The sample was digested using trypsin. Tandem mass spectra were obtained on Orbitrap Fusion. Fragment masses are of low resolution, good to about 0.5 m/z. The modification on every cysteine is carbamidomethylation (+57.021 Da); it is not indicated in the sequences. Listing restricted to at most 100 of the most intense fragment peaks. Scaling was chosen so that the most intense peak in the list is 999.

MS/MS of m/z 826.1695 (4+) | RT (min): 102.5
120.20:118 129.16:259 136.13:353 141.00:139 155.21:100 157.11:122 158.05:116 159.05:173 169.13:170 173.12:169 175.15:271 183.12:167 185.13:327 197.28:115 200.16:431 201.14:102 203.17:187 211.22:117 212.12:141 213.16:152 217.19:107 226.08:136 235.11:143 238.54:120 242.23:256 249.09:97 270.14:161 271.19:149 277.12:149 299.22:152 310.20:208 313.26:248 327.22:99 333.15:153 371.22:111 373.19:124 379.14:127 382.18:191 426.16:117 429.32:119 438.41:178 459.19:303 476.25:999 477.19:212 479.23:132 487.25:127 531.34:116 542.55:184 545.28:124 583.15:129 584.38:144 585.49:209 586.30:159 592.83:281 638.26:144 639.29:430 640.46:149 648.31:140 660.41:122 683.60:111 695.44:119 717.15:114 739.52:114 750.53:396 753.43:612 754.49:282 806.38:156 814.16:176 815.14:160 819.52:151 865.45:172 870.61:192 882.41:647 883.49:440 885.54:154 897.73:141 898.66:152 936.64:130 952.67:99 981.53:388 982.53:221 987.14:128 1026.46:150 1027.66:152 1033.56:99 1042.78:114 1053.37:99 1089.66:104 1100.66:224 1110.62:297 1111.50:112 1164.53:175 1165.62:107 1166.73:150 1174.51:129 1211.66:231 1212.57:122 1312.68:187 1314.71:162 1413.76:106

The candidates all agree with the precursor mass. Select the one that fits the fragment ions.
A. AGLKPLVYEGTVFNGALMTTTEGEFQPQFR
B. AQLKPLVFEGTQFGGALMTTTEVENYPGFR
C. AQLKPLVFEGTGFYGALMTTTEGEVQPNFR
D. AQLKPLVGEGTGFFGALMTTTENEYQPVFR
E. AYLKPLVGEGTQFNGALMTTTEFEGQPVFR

Option B, AQLKPLVFEGTQFGGALMTTTEVENYPGFR. Tally of matched b and y ions: 8 for A, 20 for B, 10 for C, 7 for D and 7 for E.

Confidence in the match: almost certain, 99%
What each peak is: immonium F at 120.20; immonium Y at 136.13; y1-18 or b3^2+ at 157.11; y1 at 175.15; b2-17 at 183.12; b2 at 200.16; b3 at 313.26; y3 at 379.14; y4 at 476.25; y4 isotope at 477.19; b10^2+ at 542.55; b11^2+ at 592.83; y5 at 639.29; y5 isotope at 640.46; b7 at 750.53; y6 at 753.43; y6 isotope at 754.49; b16-18^2+ at 814.16; y7 at 882.41; y7 isotope at 883.49; y8 at 981.53; y8 isotope at 982.53; y9 at 1110.62; y9 isotope at 1111.50; b11-18 at 1166.73; y10 at 1211.66; y10 isotope at 1212.57; y11 at 1312.68; y12 at 1413.76